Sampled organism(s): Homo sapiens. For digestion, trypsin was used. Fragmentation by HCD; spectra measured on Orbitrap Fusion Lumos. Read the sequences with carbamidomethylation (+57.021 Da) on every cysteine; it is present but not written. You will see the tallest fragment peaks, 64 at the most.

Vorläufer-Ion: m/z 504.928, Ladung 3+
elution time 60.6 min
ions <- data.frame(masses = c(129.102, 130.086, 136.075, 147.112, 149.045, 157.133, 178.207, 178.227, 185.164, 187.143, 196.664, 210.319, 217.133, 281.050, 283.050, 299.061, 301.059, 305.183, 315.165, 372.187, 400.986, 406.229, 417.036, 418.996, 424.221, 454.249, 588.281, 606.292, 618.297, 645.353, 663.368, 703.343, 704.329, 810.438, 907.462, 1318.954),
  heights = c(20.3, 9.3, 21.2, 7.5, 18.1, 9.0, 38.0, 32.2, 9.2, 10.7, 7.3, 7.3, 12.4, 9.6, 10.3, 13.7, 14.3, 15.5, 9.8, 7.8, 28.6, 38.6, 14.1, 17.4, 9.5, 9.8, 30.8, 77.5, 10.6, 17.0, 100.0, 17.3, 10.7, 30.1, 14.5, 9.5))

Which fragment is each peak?
129.102 → y1-H2O+
130.086 → y1-NH3+
147.112 → y1+
305.183 → y3+
372.187 → b2+
406.229 → y4+
454.249 → y9++
588.281 → b4-H2O+
606.292 → b4+
645.353 → y7-H2O+
663.368 → y7+
703.343 → b5+
810.438 → y8+

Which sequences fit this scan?
K(gg)EFSPFGSITSAK
Confidence: 0.99

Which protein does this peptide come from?
Polyadenylate-binding protein 4 (PABPC4, Q13310), residues 312 to 324.

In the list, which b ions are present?
b2, b4 and b5.

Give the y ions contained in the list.
y1, y3, y4, y7, y8 and y9.